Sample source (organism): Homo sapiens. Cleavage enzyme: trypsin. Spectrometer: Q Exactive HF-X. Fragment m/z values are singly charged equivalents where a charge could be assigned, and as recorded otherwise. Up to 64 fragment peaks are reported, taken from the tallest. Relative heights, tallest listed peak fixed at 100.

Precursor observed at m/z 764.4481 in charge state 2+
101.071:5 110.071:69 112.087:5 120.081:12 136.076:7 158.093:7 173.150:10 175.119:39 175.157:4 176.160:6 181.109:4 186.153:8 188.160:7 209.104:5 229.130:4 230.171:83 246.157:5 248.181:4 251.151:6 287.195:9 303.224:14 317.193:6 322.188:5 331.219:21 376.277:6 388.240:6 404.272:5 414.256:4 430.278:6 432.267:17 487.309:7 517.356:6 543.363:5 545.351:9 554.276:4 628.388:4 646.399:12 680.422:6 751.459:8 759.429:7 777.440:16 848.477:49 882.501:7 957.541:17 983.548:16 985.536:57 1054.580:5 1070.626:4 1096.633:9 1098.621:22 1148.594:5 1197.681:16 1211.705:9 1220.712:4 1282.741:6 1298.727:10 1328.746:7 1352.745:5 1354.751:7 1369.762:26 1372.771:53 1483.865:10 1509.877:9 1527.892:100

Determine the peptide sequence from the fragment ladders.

With m/z 764.4481 and charge 2+, the precursor has a neutral mass of 1526.882 Da.

Stepping through the y ions from the C-terminus, beginning from water plus a proton (19.018):
y1 175.119: +156.101 = R
y2 246.157: +71.038 = A
y3 317.193: +71.036 = A
y4 430.278: +113.085 = L/I
y5 543.363: +113.085 = L/I
y6 680.422: +137.059 = H
y7 751.459: +71.037 = A
y8 882.501: +131.042 = M
y9 983.548: +101.047 = T
y10 1096.633: +113.085 = L/I
y11 1197.681: +101.048 = T
Spacing between the final y ion and MH+: 330.21 = T with the terminal +229.16

b series, N-terminal residue first, counted from a proton (1.007):
b1 331.219: +330.212 = T with the terminal +229.16
b2 432.267: +101.048 = T
b3 545.351: +113.084 = L/I
b4 646.399: +101.048 = T
b5 777.440: +131.041 = M
b6 848.477: +71.037 = A
b7 985.536: +137.059 = H
b8 1098.621: +113.085 = L/I
b9 1211.705: +113.084 = L/I
b10 1282.741: +71.036 = A
Delta (MH+ - H2O - last b): 227.14 = maybe A + R, or L/I + N, or Q + V; order not shown

The match is the peptide [TMT6plex]-TTITMAHLLAAR. Its calculated mass is 1526.881 Da. These steps cannot tell L from I.

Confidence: firm, 99%
Identified fragments: 110.071 is immonium H, 112.087 is immonium R-17, 158.093 is y1-17, 175.119 is y1, 181.109 is int(AH-28), 209.104 is int(AH), 229.130 is y2-17, 230.171 is intact tag, 246.157 is y2, 251.151 is int(HL), 303.224 is a1, 317.193 is y3, 322.188 is int(AHL), 331.219 is b1, 404.272 is a2, 414.256 is b2-18, 430.278 is y4, 432.267 is b2, 517.356 is a3, 543.363 is y5, 545.351 is b3, 628.388 is b4-18, 646.399 is b4, 680.422 is y6, 751.459 is y7, 759.429 is b5-18, 777.440 is b5, 848.477 is b6, 882.501 is y8, 957.541 is a7, 983.548 is y9, 985.536 is b7, 1070.626 is a8, 1096.633 is y10, 1098.621 is b8, 1197.681 is y11, 1211.705 is b9, 1282.741 is b10, 1527.892 is p